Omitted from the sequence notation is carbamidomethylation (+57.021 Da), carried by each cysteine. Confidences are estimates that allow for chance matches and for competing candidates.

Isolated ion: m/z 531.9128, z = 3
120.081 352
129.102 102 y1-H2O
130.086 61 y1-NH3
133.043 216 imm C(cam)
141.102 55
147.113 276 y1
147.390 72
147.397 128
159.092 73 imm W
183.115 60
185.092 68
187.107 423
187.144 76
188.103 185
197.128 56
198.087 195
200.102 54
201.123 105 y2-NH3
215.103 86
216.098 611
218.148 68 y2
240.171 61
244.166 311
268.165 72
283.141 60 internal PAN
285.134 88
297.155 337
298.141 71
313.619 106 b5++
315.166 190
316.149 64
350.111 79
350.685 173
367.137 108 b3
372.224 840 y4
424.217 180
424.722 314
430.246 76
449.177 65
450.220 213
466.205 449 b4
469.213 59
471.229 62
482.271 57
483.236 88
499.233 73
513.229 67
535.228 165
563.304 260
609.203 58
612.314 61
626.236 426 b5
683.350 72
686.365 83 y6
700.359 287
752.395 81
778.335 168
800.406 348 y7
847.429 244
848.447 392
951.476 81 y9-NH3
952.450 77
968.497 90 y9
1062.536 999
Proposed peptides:
1) [Carbamyl]-HGEVCPANWQPGAK	0.85
2) another sequence or form	0.15
Chemical formula: C68H100N22O21S | Calculated mass: 1592.7154 Da | Explained intensity: 30% | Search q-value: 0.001 | Protein: thioredoxin-dependent peroxiredoxin (LOC113493007, A0A7E5VE60) | Residues: 235-248 | Protein's organism: Trichoplusia ni | Measured neutral mass: 1592.717 Da | Stretches of unproven order: H1-E3, P6-A7, W9-Q10, P11-G12

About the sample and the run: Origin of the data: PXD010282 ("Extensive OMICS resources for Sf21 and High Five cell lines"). The study covers Spodoptera frugiperda and Trichoplusia ni. The sample: strain: High Five; material: cells; extract: tryptic peptides, high pH reversed-phase prefractionated; method: MaxQuant Andromeda peak list, HCD FTMS. Digested with trypsin. Charge deconvolution was applied to those fragments whose charge was readable.